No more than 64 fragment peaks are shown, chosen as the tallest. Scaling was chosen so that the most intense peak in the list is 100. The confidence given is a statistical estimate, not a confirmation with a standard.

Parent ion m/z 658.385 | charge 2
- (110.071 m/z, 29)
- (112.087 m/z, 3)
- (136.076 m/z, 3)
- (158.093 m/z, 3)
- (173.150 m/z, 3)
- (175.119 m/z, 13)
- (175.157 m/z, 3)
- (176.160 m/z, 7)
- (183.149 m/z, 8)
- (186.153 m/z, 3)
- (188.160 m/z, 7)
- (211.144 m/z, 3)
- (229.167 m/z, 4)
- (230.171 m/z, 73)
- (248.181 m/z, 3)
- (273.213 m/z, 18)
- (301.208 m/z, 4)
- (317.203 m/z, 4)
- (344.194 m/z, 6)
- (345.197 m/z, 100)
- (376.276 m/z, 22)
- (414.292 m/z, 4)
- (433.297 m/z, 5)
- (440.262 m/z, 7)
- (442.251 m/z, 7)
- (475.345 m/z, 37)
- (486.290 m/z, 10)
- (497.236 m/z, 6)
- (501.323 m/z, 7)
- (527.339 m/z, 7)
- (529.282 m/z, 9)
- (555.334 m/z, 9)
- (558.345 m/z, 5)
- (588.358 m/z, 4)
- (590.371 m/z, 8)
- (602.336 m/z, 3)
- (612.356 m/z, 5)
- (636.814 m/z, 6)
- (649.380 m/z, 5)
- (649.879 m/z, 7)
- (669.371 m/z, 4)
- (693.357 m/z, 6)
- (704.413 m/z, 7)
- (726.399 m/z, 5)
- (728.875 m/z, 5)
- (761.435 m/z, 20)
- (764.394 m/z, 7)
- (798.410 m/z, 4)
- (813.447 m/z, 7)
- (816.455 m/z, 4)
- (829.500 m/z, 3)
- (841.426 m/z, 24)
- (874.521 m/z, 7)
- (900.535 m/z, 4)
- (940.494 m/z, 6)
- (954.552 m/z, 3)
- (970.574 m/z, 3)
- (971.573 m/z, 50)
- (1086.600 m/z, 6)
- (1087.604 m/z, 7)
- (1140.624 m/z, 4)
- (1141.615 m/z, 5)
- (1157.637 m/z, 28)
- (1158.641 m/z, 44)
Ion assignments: 376.276 y1 +K(+229.16), 475.345 y2 +V, 590.371 y3 +D, 704.413 y4 +N, 761.435 y5 +G, 874.521 y6 +L, 971.573 y7 +P, 486.290 y7++, 345.197 b1 +(+229.16)-D, 442.251 b2 +P, 555.334 b3 +L, 612.356 b4 +G, 726.399 b5 +N, 841.426 b6 +D, 940.494 b7 +V, 344.194 y4-NH3++, 954.552 y7-NH3, 317.203 a1, 527.339 a3, 649.380 precursor-H2O++, 649.879 precursor-NH3++, 183.149 internal PL-CO, 211.144 internal PL, 497.236 internal PLGND, 230.171 intact tag
Match: (+229.16)-DPLGNDVK(+229.16) (prob. 99%)
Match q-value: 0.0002
Observed mass: 1314.755 Da
Residues whose order the peaks leave open: none

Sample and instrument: The analysed material came from Synechococcus elongatus PCC 7942 = FACHB-805. Conditions of this sample: strain: PCC 7942; time: dawn; extract: soluble supernatant fraction. The protein sample was treated with trypsin for digestion. Instrument used: Orbitrap Fusion Lumos. Fragmentation used: HCD.